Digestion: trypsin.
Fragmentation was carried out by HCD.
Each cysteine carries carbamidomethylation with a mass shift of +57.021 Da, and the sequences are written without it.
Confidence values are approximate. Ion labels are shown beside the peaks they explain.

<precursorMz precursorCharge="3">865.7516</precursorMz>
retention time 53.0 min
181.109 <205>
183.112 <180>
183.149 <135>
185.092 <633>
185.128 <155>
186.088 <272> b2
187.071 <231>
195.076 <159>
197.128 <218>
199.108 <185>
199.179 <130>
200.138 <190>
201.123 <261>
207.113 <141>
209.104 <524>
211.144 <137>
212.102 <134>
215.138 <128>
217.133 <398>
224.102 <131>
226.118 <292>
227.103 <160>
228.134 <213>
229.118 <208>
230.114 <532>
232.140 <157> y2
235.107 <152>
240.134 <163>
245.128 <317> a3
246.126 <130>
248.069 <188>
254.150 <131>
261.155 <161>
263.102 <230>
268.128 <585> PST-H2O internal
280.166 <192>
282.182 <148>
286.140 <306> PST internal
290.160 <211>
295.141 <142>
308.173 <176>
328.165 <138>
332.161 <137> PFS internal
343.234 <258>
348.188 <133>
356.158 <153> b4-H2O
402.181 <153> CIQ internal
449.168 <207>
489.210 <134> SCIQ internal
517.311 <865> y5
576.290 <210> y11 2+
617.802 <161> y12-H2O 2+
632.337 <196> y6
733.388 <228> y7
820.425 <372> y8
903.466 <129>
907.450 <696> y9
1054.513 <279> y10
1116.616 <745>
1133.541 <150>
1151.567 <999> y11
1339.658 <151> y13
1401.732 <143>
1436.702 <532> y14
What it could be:
#1 ANSTSCIQPSIPSTPFSSTDATLGR: high
Modifications: only the fixed ones
Elemental formula: C108H175N31O41S
Calculated mass: 2594.2282 Da
Precursor error: +1.8 ppm
Share of listed intensity explained: 42%
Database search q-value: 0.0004
Measured neutral mass: 2594.233 Da
Residues whose order the peaks leave open: A1-N2, S3-I11, S13-T14, A21-L23, G24-R25